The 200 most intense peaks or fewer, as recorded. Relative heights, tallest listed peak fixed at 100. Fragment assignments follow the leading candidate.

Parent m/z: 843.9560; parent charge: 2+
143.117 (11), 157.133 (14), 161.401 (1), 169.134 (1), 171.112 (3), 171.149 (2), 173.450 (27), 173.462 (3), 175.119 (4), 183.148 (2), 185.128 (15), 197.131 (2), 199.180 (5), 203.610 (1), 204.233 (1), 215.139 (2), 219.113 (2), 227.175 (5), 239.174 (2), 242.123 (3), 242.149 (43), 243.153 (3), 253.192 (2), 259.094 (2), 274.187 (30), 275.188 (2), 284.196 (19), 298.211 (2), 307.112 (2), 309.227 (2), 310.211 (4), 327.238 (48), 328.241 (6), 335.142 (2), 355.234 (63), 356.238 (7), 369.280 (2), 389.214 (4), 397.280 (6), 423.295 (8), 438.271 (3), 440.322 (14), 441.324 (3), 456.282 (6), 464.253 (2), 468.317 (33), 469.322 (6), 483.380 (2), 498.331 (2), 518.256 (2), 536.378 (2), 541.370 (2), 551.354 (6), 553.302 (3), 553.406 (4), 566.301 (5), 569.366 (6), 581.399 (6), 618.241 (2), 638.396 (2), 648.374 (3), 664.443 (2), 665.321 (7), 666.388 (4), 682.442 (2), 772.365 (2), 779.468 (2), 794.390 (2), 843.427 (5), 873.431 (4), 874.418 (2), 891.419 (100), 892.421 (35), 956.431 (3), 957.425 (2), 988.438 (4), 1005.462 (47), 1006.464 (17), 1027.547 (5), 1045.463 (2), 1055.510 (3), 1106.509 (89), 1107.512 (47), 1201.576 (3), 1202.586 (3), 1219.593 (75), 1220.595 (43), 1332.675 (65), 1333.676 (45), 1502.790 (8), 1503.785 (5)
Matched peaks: 175.119 [y1]; 274.187 [y2]; 389.214 [y3]; 518.256 [y4]; 665.321 [y5]; 891.419 [y7]; 1005.462 [y8]; 1106.509 [y9]; 1219.593 [y10]; 1332.675 [y11]; 1502.790 [y13]; 185.128 [b2]; 242.149 [b3]; 355.234 [b4]; 468.317 [b5]; 581.399 [b6]; 682.442 [b7]; 988.438 [y8-NH3]; 1201.576 [y10-H2O]; 664.443 [b7-H2O]; 779.468 [b8-NH3]; 157.133 [a2]; 327.238 [a4]; 440.322 [a5]; 553.406 [a6]; 143.117 [int IG-CO]; 171.112 [int IG]; 199.180 [int II-CO]; 215.139 [int IT]; 227.175 [int II]; 284.196 [int IGI]; 397.280 [int IGII]; 618.241 [int PEFED]; 243.153 [b3 M+1]; 275.188 [y2 M+1]; 328.241 [a4 M+1]; 356.238 [b4 M+1]; 441.324 [a5 M+1]; 469.322 [b5 M+1]; 892.421 [y7 M+1]; 1006.464 [y8 M+1]; 1107.512 [y9 M+1]; 1202.586 [y10-H2O M+1]; 1220.595 [y10 M+1]; 1333.676 [y11 M+1]; 1503.785 [y13 M+1]
Peptide call: AIGIIITNPEFEDVR
Certainty: 99%
Mods: none | Backbone bonds with an ion: 12 of 14 | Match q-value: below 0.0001

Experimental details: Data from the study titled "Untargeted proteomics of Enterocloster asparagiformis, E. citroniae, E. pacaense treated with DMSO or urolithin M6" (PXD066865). Sample details: material: cell lysate; treatment: vehicle (DMSO); time: 4 h. Proteins were proteolysed with trypsin. Data acquired on Orbitrap Fusion.